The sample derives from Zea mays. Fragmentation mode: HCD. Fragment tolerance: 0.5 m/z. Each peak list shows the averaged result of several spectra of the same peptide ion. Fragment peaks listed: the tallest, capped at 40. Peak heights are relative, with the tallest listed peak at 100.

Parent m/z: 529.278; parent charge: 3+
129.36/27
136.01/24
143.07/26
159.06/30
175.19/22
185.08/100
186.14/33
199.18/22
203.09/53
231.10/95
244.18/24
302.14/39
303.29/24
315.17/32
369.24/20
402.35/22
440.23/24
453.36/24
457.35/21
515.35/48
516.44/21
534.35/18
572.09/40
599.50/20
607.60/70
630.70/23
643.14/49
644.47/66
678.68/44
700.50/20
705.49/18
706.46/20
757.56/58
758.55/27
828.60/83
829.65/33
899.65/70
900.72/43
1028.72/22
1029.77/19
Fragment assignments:
- y2 +RK, 303.29
- y3 +V, 402.35
- y4 +L, 515.35
- y5 +E, 644.47
- y6 +L, 757.56
- y7 +A, 828.60
- y8 +A, 899.65
- y9 +E, 1028.72
- y10++ +N, 572.09
- y11++ +A, 607.60
- y12++ +A, 643.14
- y13++ +A, 678.68
- b2 +DD, 231.10
- b3 +A, 302.14
- a2, 203.09
- y4 13C, 516.44
- y6 13C, 758.55
- y7 13C, 829.65
- y8 13C, 900.72
Possible sequences:
1) DDAAANEAALELVRK	near certain
Molecular formula: C66H112N20O25; Explained intensity: 62%; Bonds covered: 12 of 14; Protein: Malate synthase, glyoxysomal (LIP, P49081); Protein positions: 348-362; Species: Zea mays